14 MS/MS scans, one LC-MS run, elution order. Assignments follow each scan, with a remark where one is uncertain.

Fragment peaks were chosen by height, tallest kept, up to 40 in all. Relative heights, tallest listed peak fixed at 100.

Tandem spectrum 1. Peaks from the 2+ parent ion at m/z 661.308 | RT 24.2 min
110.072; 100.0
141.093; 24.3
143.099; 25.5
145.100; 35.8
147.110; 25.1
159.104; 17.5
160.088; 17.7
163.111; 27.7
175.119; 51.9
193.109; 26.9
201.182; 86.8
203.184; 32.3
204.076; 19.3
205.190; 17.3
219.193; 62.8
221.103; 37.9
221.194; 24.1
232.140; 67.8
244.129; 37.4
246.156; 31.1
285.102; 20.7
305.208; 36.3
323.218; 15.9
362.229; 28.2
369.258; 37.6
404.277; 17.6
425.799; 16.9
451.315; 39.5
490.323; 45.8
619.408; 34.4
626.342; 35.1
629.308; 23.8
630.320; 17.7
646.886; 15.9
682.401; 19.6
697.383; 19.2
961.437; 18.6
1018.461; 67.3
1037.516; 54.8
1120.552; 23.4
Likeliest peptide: HM(+15.99)GGPEAPPAWR
Conf.: 0.85
Protein match: Aminopeptidase NAALADL1 (C7M84_003070, A0A423TP75) | Species: Penaeus vannamei | Measured neutral mass: 1320.601 Da
Assigned peaks: 175.119 y1, 626.342 y5, 697.383 y6, 1037.516 y10, 285.102 b2, 1120.552 y11-CH4SO, 221.103 b2-CH4SO, 629.308 p-CH4SO²⁺, 110.072 imm(H)

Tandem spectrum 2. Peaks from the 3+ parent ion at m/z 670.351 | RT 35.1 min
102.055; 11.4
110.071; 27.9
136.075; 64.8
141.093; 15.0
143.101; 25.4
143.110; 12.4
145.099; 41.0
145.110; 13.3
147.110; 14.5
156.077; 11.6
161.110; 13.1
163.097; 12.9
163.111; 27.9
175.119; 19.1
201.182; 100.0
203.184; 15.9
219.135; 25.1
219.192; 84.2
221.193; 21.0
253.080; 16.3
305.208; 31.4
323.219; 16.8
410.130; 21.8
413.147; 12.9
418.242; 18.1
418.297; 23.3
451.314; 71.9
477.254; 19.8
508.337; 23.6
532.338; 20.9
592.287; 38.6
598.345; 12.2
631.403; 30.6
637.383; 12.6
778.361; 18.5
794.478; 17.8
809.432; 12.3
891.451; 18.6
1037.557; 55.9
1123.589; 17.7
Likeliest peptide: (+304.21)-INVYYNEGN(+0.98)Q(+0.98)GK(+304.21)
Conf.: 0.90
Measured neutral mass: 2008.031 Da
Assigned peaks: 451.314 y1, 508.337 y2, 637.383 y3, 809.432 y5, 418.297 b1, 532.338 b2, 631.403 b3, 794.478 b4, 102.055 imm(E), 136.075 imm(Y)

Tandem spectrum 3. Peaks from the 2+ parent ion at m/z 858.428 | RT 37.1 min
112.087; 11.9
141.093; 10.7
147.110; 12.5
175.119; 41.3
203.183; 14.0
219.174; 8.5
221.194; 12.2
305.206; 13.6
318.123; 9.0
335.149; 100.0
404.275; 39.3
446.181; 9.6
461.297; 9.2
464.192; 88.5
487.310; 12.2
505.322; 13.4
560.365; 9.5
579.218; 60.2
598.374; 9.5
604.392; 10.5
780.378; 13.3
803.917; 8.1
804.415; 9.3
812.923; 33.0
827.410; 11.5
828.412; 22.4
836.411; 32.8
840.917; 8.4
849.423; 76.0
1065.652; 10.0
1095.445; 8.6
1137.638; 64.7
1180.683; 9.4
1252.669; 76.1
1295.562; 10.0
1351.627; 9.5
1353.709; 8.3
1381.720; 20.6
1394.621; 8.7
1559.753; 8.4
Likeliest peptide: (+304.21)-VTVPIVSDDEC(+57.02)R with a sodium ion in place of a proton (+21.982 Da); the site is not settled
Conf.: 0.90
Measured neutral mass: 1714.841 Da
Assigned peaks: 175.119 y1, 335.149 y2, 464.192 y3, 579.218 y4, 404.275 b1, 505.322 b2, 604.392 b3, 1137.638 b8, 1252.669 b9, 1381.720 b10, 318.123 y2-NH3, 446.181 y3-H2O, 1095.445 y9-NH3, 1295.562 y11-NH3, 487.310 b2-H2O, 1353.709 a10, 849.423 p-H2O²⁺, 112.087 imm(R-NH3)

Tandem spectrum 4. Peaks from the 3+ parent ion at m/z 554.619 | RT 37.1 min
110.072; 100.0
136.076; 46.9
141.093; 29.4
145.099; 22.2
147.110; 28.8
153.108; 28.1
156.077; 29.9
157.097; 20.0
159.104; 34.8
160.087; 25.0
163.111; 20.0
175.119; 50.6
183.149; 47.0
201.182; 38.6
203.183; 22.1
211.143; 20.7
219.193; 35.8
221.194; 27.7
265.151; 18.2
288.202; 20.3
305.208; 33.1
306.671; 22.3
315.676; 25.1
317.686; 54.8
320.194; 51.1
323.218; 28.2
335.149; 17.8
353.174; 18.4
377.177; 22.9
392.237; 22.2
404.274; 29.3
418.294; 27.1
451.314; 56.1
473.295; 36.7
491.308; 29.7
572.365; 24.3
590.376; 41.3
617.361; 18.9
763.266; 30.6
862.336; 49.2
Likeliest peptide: (+304.21)-VSVPIVS(-18.01)DDEC(+57.02)R
Conf.: 0.35
Next best: (+304.21)-VSVPIVSD(-18.01)DEC(+57.02)R (confidence 0.20); (+304.21)-VSVPIVSDD(-18.01)EC(+57.02)R (confidence 0.20); (+304.21)-VSVPIVSDDE(-18.01)C(+57.02)R (confidence 0.10)
The doubt is over which residue is modified.
Measured neutral mass: 1660.835 Da
Assigned peaks for the leading candidate: 175.119 y1, 335.149 y2, 763.266 y6, 862.336 y7, 404.274 b1, 491.308 b2, 590.376 b3, 473.295 b2-H2O, 572.365 b3-H2O

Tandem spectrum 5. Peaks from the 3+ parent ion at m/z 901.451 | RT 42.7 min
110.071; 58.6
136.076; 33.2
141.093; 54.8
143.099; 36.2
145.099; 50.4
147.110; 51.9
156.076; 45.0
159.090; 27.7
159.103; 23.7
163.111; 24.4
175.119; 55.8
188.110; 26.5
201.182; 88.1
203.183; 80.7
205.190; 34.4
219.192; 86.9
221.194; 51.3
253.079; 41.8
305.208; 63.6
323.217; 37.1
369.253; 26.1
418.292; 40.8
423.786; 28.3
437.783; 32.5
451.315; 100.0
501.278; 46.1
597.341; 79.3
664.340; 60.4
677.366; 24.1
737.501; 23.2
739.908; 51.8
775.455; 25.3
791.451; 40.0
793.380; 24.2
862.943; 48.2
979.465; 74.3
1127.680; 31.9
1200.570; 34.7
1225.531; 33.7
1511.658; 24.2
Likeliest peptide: unknown
Measured neutral mass: 2701.331 Da

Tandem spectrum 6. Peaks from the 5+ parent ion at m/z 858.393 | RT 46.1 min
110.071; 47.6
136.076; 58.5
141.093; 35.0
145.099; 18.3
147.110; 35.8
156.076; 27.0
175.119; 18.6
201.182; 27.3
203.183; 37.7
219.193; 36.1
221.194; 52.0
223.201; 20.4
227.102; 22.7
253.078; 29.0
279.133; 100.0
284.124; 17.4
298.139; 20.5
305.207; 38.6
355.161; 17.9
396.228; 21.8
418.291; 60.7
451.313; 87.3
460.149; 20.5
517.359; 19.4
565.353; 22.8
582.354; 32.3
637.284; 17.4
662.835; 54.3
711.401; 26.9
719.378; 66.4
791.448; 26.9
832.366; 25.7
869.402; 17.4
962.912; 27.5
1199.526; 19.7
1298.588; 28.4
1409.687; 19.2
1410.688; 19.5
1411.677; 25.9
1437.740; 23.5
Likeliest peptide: (+304.21)-NWGHHWN(+0.98)ENGASDNP(+15.99)C(+57.02)SDIYAGPEAFSEIEMK(+304.21)
Conf.: 0.25
Next best: (+304.21)-NWGHHWN(+0.98)ENGASDNPC(+57.02)SDIYAGP(+15.99)EAFSEIEMK(+304.21) (confidence 0.25)
The doubt is over which residue is modified.
Measured neutral mass: 4286.929 Da
Assigned peaks for the leading candidate: 451.313 y1, 582.354 y2, 711.401 y3, 962.912 b14²⁺, 284.124 internal-GPE, 298.139 internal-PEA, 355.161 internal-AGPE, 110.071 imm(H), 136.076 imm(Y)

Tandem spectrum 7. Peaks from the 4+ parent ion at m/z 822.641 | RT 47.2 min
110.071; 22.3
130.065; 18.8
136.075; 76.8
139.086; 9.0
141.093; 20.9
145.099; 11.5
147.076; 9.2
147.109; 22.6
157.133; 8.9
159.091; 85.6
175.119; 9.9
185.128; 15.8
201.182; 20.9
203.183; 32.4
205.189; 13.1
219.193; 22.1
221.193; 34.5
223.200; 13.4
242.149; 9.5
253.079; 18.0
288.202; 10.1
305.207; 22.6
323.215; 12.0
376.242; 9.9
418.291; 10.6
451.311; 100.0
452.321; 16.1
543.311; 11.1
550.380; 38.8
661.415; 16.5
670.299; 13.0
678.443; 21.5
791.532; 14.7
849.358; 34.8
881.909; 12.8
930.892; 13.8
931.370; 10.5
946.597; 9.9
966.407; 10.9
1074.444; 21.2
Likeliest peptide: (+304.21)-THYGGPW(+31.99)GM(+15.99)NEDYATDYWLQVK(+304.21)
Conf.: 0.30
Next best: (+304.21)-THYGGP(+15.99)W(+31.99)GMNEDYATDYWLQVK(+304.21) (confidence 0.05)
The doubt is over which residue is modified.
Measured neutral mass: 3286.535 Da
Assigned peaks for the leading candidate: 451.311 y1, 550.380 y2, 678.443 y3, 791.532 y4, 543.311 b2, 670.299 b9²⁺, 849.358 b12²⁺, 930.892 b13²⁺, 966.407 b14²⁺, 1074.444 b16²⁺, 661.415 y3-NH3, 242.149 internal-LQ, 110.071 imm(H), 136.075 imm(Y), 159.091 imm(W)

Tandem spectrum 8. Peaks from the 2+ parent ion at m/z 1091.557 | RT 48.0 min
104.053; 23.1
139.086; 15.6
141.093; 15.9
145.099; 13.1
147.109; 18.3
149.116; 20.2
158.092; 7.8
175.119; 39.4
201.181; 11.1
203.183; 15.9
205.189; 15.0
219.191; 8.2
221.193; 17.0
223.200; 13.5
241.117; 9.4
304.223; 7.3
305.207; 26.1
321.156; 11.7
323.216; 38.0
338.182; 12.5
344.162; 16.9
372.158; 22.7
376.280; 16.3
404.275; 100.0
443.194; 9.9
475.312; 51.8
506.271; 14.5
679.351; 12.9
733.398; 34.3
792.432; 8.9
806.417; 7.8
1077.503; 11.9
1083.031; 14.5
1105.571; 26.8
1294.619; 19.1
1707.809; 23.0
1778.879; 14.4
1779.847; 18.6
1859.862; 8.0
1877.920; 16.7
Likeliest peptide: (+304.21)-LQM(+15.99)AQ(-17.03)SDANQINNLYR
Conf.: 0.20
Next best: (+304.21)-LQ(-17.03)M(+15.99)AQSDANQINNLYR (confidence 0.15)
The doubt is over which residue is modified.
Measured neutral mass: 2181.099 Da
Assigned peaks for the leading candidate: 175.119 y1, 338.182 y2, 679.351 y5, 792.432 y6, 1105.571 y9, 158.092 y1-NH3, 321.156 y2-NH3, 1083.031 p-NH3²⁺, 104.053 imm(M)

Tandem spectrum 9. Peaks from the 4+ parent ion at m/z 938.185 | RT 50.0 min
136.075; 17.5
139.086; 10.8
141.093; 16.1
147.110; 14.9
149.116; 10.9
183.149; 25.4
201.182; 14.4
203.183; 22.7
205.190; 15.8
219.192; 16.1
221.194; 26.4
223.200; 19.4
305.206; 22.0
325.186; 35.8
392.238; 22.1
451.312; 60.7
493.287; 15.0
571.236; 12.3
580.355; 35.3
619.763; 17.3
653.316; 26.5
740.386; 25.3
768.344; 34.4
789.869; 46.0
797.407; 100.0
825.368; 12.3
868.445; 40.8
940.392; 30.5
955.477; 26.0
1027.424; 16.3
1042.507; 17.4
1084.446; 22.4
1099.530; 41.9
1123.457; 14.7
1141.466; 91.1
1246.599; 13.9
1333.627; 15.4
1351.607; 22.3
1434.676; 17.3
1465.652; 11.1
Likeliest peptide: (+304.21)-STC(+57.02)N(+0.98)GDSGGPLNLN(+0.98)GMTYGITSFGSSAGC(+57.02)EK(+304.21)
Conf.: 0.80
Next best: (+304.21)-STC(+57.02)N(+0.98)GDSGGPLNLNGMTYGITSFGSSAGC(+57.02)EK(+304.21) isolated at M+1 (confidence 0.20)
Either deamidation, or the instrument picked a heavier isotope.
Measured neutral mass: 3748.711 Da
Assigned peaks for the leading candidate: 451.312 y1, 580.355 y2, 740.386 y3, 797.407 y4, 868.445 y5, 955.477 y6, 1042.507 y7, 1099.530 y8, 1246.599 y9, 1333.627 y10, 1434.676 y11, 392.238 b1, 493.287 b2, 653.316 b3, 768.344 b4, 825.368 b5, 940.392 b6, 1027.424 b7, 1084.446 b8, 1141.466 b9, 1351.607 b11, 1465.652 b12, 1123.457 b9-H2O, 325.186 internal-PLN, 136.075 imm(Y)

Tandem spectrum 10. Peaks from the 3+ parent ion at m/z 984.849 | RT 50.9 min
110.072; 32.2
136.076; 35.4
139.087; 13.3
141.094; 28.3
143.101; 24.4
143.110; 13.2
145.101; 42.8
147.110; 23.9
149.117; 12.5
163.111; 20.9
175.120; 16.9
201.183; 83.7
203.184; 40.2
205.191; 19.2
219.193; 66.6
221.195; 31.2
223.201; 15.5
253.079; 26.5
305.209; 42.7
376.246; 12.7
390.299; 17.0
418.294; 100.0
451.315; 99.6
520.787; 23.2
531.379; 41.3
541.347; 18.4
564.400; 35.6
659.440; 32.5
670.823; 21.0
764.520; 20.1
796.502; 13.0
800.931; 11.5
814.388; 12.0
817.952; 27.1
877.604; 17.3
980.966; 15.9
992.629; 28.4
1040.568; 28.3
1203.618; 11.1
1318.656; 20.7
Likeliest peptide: not identified
Measured neutral mass: 2951.525 Da

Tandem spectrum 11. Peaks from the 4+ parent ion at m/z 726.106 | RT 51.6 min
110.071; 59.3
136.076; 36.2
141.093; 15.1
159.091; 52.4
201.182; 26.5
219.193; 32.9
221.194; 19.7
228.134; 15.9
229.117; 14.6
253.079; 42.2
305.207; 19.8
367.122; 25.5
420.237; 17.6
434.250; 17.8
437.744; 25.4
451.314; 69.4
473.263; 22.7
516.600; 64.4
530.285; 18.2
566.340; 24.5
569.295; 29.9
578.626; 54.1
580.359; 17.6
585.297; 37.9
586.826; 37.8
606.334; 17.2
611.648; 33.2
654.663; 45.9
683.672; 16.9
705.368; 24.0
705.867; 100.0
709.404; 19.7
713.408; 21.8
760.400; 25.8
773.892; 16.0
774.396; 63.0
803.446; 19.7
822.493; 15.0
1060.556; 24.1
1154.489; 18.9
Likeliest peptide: (+304.21)-ETAC(+57.02)N(+0.98)SGEFVVDLNPSYFDK(+304.21)
Conf.: 0.75
Next best: (+304.21)-ETAC(+57.02)NSGEFVVDLN(+0.98)PSYFDK(+304.21) (confidence 0.10)
The doubt is over which residue is modified.
Measured neutral mass: 2900.395 Da
Assigned peaks for the leading candidate: 451.314 y1, 566.340 y2, 713.408 y3, 1060.556 y6, 434.250 b1, 606.334 b3, 1154.489 b8, 136.076 imm(Y), 305.207 tag ion

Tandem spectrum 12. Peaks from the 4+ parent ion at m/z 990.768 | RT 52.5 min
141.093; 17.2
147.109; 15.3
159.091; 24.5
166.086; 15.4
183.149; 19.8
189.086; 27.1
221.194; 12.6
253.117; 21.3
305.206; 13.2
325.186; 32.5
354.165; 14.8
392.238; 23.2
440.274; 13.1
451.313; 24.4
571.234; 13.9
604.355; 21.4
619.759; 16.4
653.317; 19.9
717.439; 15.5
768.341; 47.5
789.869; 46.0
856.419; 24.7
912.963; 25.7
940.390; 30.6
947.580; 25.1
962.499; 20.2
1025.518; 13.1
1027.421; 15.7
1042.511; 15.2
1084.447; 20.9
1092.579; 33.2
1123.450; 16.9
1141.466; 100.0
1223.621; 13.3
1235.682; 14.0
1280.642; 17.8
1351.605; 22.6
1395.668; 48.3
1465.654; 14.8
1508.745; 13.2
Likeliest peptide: (+304.21)-AIDIPAQGHAASGDCIVSGWGALTEGGSSPSALQK(+304.21)
Conf.: 0.60
Measured neutral mass: 3959.043 Da
Assigned peaks: 451.313 y1, 947.580 y6, 1235.682 y10, 604.355 b3, 717.439 b4, 856.419 b15²⁺, 912.963 b16²⁺, 962.499 b17²⁺, 1025.518 b19-H2O²⁺, 159.091 imm(W)

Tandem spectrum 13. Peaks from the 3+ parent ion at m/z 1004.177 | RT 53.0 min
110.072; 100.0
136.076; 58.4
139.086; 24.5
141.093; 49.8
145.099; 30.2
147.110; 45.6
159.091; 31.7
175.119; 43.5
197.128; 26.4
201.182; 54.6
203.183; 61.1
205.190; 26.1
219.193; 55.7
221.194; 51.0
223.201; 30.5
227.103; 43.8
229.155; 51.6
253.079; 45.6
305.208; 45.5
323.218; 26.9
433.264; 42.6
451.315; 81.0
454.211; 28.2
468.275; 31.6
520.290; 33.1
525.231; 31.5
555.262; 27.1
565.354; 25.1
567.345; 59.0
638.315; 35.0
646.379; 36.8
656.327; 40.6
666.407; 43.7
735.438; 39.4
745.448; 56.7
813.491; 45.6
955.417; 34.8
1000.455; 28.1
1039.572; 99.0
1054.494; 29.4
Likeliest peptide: (+304.21)-YVPAPGGQSSAN(+0.98)SAAAVEIFGNDITLR
Conf.: 0.20
Next best: (+304.21)-YVPAPGGQSSANSAAAVEIFGN(+0.98)DITLR (confidence 0.15); (+304.21)-YVPAPGGQSSANSAAAVEIFGNDITLR isolated at M+1 (confidence 0.05)
Measured neutral mass: 3009.509 Da
Assigned peaks for the leading candidate: 175.119 y1, 468.275 b1, 567.345 b2, 735.438 b4, 646.379 b3-H2O, 136.076 imm(Y)

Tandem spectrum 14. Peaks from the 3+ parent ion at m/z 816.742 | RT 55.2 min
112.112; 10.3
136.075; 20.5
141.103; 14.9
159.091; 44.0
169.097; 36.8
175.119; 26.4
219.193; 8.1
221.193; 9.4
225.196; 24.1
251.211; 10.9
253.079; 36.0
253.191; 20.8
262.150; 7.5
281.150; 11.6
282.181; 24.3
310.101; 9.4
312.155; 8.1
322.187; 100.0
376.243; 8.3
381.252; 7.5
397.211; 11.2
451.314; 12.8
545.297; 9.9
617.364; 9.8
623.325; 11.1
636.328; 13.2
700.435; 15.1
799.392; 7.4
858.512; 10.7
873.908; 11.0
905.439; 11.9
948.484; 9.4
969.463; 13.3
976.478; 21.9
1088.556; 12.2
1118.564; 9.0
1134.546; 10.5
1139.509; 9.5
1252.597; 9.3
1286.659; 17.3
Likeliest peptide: (+304.21)-N(-17.03)WPYGAWPASGEIDILESR
Conf.: 0.35
Measured neutral mass: 2447.204 Da
Assigned peaks: 175.119 y1, 262.150 y2, 617.364 y5, 1118.564 y10, 1286.659 y12, 905.439 b5, 976.478 b6, 873.908 y16-NH3²⁺, 948.484 a6, 136.075 imm(Y), 159.091 imm(W)

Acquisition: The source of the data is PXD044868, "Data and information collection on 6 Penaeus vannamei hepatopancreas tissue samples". Sample origin: Penaeus vannamei. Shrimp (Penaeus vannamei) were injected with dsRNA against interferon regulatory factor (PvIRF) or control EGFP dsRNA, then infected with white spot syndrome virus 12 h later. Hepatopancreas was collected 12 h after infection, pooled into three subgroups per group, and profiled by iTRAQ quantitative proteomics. Hepatopancreas protein extraction, iTRAQ labelling of pooled subgroups (3 per group), LC-MS/MS on a Q Exactive HF. Digestion was done with trypsin. The measurements were made on Q Exactive HF.